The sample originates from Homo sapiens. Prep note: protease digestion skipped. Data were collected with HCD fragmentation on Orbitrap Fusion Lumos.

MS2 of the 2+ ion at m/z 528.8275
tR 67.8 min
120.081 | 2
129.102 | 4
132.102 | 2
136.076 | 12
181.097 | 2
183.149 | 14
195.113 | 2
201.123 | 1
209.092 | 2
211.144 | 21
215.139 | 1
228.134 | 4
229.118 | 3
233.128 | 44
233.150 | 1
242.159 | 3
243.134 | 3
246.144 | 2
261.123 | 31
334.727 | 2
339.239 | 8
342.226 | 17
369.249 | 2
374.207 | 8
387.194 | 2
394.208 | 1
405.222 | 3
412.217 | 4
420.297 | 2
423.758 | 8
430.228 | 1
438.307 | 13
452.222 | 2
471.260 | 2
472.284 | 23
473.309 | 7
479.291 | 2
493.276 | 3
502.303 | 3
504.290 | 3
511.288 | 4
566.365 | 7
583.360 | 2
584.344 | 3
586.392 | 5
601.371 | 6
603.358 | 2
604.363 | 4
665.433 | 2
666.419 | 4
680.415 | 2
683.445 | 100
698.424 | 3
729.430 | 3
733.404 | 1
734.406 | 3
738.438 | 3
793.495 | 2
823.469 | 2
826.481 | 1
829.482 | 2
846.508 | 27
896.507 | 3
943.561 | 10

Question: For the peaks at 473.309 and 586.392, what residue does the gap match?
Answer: The match is leucine or isoleucine (L/I): gap 113.083, residue mass 113.084.

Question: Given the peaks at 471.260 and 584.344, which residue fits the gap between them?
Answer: The peaks are 113.084 apart, matching leucine or isoleucine (L/I) with residue mass 113.084.

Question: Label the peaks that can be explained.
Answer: {"y2": 246.14, "y4": 473.31, "y5": 586.39, "y6": 683.45, "y6^2+": 342.23, "y7": 846.51, "y7^2+": 423.76, "y8": 943.56, "y8^2+": 472.28, "b2": 211.14, "b3": 374.21, "b4": 471.26, "b5": 584.34, "y2-H2O": 228.13, "y2-NH3": 229.12, "y6-NH3": 666.42, "y7-NH3": 829.48, "b7-H2O": 793.50, "a2": 183.15, "int(PY-CO)": 233.13, "int(PY)": 261.12, "int(PIK)": 339.24, "int(PIKV)": 438.31, "int(YPIK)": 502.30, "int(PIKVQ)": 566.37, "int(PYPIKV)": 698.42, "immonium Y": 136.08}

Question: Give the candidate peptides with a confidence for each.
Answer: IPYPIKVQV
Reliability: very high, 99%

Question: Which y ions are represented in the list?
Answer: y2, y4, y5, y6, y7 and y8.

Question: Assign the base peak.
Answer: That peak, m/z 683.445, is y6: the last 6 residues (PIKVQV), charge 1+.

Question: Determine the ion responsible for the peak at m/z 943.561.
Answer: The peak at m/z 943.561 belongs to y8, i.e. the last 8 residues (PYPIKVQV), charge 1+.

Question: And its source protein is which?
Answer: Complement C5 (C5, P01031), residues 367 to 375.